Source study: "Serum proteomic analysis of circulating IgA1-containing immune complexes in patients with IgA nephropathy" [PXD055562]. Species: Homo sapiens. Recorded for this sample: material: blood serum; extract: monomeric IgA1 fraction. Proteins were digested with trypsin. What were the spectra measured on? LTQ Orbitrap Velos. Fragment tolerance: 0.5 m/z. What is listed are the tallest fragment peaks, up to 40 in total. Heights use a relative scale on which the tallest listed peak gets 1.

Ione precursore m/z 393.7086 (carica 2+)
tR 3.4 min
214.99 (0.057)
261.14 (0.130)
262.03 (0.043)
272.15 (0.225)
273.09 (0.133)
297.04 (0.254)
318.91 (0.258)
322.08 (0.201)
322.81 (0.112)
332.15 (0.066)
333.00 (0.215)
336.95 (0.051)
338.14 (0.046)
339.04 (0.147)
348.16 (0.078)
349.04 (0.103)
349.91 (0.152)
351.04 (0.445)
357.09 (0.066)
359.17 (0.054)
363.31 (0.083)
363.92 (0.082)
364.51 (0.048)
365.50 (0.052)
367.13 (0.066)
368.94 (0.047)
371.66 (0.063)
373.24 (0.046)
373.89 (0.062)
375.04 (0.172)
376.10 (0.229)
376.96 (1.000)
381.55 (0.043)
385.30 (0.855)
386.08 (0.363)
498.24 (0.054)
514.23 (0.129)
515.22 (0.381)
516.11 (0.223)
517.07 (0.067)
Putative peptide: GSQELPR, probability 0.95
Molecular formula: C32H55N11O12 | Calculated monoisotopic mass: 785.4032 Da | Precursor error: -0.7 ppm | Matched intensity: 13% | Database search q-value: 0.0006 | Neutral mass: 785.403 Da | Order not shown by the fragments: G1-Q3, E4-L5, P6-R7
Annotation:
214.99 (0.057) [?]
261.14 (0.130) [?]
262.03 (0.043) [?]
272.15 (0.225) [y2]
273.09 (0.133) [b3]
297.04 (0.254) [?]
318.91 (0.258) [?]
322.08 (0.201) [?]
322.81 (0.112) [?]
332.15 (0.066) [?]
333.00 (0.215) [?]
336.95 (0.051) [?]
338.14 (0.046) [?]
339.04 (0.147) [?]
348.16 (0.078) [?]
349.04 (0.103) [?]
349.91 (0.152) [?]
351.04 (0.445) [?]
357.09 (0.066) [?]
359.17 (0.054) [?]
363.31 (0.083) [?]
363.92 (0.082) [?]
364.51 (0.048) [?]
365.50 (0.052) [?]
367.13 (0.066) [?]
368.94 (0.047) [?]
371.66 (0.063) [?]
373.24 (0.046) [?]
373.89 (0.062) [?]
375.04 (0.172) [?]
376.10 (0.229) [?]
376.96 (1.000) [?]
381.55 (0.043) [?]
385.30 (0.855) [?]
386.08 (0.363) [?]
498.24 (0.054) [b5-NH3]
514.23 (0.129) [y4]
515.22 (0.381) [b5]
516.11 (0.223) [?]
517.07 (0.067) [?]